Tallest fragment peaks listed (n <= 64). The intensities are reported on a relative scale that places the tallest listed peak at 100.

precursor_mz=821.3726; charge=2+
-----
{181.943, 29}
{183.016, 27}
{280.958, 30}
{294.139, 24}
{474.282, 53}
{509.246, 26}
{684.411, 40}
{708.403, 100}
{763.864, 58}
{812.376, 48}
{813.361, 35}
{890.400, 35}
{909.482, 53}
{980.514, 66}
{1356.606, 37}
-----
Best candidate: DGISC[Carbamidomethyl]EASNPHGNKR
Posterior probability: 90%
Mass error: -1.1 ppm | Share of listed intensity explained: 63% | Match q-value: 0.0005 | Source protein: Basal cell adhesion molecule (BCAM, P50895)
Fragment ions:
* 474.282 = y4
* 708.403 = y6
* 763.864 = y14++
* 812.376 = prec-H2O++
* 909.482 = y8
* 980.514 = y9
* 1356.606 = y12

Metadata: The sample is from Homo sapiens. Conditions of this sample: strain: Huh7.5; material: hepatoma cells; treatment: transfected with eYFP-ATZ; extract: GFP-Trap pull-down of eYFP-ATZ. Proteolytic enzyme: trypsin. Fragmented using HCD.